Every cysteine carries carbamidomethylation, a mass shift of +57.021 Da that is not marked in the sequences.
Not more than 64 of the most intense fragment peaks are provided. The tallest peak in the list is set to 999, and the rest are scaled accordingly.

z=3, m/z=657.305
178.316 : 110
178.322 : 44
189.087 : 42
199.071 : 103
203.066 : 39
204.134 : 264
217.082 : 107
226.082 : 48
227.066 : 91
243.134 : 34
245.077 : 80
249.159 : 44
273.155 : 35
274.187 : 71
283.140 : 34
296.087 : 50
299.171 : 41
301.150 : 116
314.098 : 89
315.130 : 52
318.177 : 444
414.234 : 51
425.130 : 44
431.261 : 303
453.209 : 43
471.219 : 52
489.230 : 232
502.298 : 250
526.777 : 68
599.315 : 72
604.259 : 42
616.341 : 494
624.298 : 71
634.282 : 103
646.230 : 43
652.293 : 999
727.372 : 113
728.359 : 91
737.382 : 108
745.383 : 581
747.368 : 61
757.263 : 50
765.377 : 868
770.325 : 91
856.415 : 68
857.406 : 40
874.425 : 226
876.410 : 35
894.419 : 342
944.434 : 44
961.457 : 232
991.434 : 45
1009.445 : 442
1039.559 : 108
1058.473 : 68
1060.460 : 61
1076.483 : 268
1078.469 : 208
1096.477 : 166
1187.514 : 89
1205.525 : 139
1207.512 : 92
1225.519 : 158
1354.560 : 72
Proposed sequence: KGSTDYIEDSEENALNGK - 0.99
PTMs: none
Ions assigned: 189.087 (internal-ST) | 199.071 (internal-TD-H2O) | 203.066 (internal-DS) | 204.134 (y2) | 217.082 (internal-TD) | 227.066 (internal-ED-H2O) | 243.134 (internal-IE) | 245.077 (internal-ED) | 273.155 (b3) | 299.171 (internal-NAL) | 301.150 (y3-NH3) | 315.130 (internal-ENA) | 318.177 (y3) | 414.234 (y4-NH3) | 431.261 (y4) | 471.219 (b5-H2O) | 489.230 (b5) | 502.298 (y5) | 599.315 (y6-NH3) | 604.259 (b11-H2O^2) | 616.341 (y6) | 624.298 (a6) | 634.282 (b6-H2O) | 652.293 (b6) | 727.372 (y7-H2O) | 728.359 (y7-NH3) | 737.382 (a7) | 745.383 (y7) | 747.368 (b7-H2O) | 765.377 (b7) | 770.325 (b14^2) | 856.415 (y8-H2O) | 857.406 (y8-NH3) | 874.425 (y8) | 876.410 (b8-H2O) | 894.419 (b8) | 944.434 (y9-NH3) | 961.457 (y9) | 991.434 (b9-H2O) | 1009.445 (b9) | 1058.473 (y10-H2O) | 1076.483 (y10) | 1078.469 (b10-H2O) | 1096.477 (b10) | 1187.514 (y11-H2O) | 1205.525 (y11) | 1207.512 (b11-H2O) | 1225.519 (b11) | 1354.560 (b12)

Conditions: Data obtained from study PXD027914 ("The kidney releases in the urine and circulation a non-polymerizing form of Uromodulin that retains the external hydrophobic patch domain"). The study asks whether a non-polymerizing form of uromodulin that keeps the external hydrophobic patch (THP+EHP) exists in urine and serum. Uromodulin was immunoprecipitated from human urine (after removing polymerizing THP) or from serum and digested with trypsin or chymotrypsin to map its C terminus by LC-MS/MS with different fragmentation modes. Sample details: organism: Homo sapiens; method: Orbitrap Fusion Lumos, trypsin digest, EThcD. The peptides result from digestion with trypsin. Spectra were acquired by HCD fragmentation.